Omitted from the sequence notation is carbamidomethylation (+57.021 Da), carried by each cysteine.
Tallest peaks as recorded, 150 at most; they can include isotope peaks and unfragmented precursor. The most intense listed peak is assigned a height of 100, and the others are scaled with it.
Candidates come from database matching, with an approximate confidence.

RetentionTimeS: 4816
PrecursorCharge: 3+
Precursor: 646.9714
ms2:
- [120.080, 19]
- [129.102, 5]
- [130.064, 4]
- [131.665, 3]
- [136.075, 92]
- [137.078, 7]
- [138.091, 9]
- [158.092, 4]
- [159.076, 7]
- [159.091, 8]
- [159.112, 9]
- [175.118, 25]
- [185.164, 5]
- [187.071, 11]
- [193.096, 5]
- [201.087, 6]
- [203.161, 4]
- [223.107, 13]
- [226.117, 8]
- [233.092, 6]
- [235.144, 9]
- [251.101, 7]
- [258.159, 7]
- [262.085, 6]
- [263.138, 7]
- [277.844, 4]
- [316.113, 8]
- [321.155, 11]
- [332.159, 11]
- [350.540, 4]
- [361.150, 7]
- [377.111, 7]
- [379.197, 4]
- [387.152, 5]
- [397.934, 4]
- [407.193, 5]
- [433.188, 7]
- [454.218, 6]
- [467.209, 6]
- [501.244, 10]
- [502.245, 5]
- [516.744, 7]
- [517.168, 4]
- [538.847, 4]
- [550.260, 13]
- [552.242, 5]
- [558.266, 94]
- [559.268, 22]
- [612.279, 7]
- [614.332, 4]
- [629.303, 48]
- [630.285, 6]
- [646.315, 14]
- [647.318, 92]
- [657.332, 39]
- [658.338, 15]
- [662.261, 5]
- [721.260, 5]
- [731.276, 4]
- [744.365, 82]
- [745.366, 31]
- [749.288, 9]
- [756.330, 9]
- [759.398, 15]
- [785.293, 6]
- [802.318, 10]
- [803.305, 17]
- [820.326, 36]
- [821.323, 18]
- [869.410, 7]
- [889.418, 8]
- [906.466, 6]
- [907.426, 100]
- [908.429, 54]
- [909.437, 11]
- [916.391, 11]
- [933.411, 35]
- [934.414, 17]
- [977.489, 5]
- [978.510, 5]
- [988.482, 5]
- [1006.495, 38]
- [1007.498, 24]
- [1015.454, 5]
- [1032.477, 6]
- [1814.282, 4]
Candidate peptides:
  WVM(+15.99)NDSAIVYSVGYYR, probability 0.99
Modified residues: oxidation on M3 | Molecular formula: C89H127N21O26S | Theoretical neutral mass: 1937.8982 Da | Explained intensity: 71% | Cleavages seen: 11 of 15 | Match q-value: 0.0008 | Measured neutral mass: 1937.892 Da
Ion assignments: y1 +R at 175.118 | y3 +YY at 501.244 | y4 +G at 558.266 | y5 +V at 657.332 | y6 +S at 744.365 | y7 +Y at 907.426 | y7 2+ at 454.218 | y8 +V at 1006.495 | b3 +WVM(+15.99) at 433.188 | b5 +ND at 662.261 | b6 +S at 749.288 | b7 +A at 820.326 | b8 +I at 933.411 | b9 +V at 1032.477 | y1-NH3 at 158.092 | y2-NH3 at 321.155 | y7-H2O at 889.418 | y8-H2O at 988.482 | b6-H2O at 731.276 | b7-CH4SO at 756.330 | b7-H2O at 802.318 | b7-NH3 at 803.305 | b8-CH4SO at 869.410 | b8-NH3 at 916.391 | b9-NH3 at 1015.454 | a2 at 258.159 | internal SA at 159.076 | internal YS-CO at 223.107 | internal YS-H2O at 233.092 | internal VY-CO at 235.144 | internal YS at 251.101 | internal M(+15.99)N at 262.085 | internal VY at 263.138 | internal VM(+15.99)N at 361.150 | internal M(+15.99)ND at 377.111 | internal YSVG at 407.193 | imm Y at 136.075 | imm W at 159.091 | imm Y M+1 at 137.078 | y3 M+1 at 502.245 | y4 M+1 at 559.268 | y5 M+1 at 658.338 | y6 M+1 at 745.366 | b7 M+1 at 821.323 | y7 M+1 at 908.429 | y7 M+2 at 909.437 | b8 M+1 at 934.414 | y8 M+1 at 1007.498

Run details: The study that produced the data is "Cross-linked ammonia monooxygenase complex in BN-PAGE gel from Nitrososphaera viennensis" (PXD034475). Sampled organism(s): Nitrososphaera viennensis EN76. Experimental condition: strain: EN76; material: membrane protein complex (ammonia monooxygenase band); treatment: DSSO cross-linking; medium: freshwater medium with ammonium chloride and pyruvate, continuous culture; extract: DDM membrane extract, BN-PAGE band 7. The protease used was trypsin. The peptide ions were fragmented by HCD; the mass spectrometer was Q Exactive HF.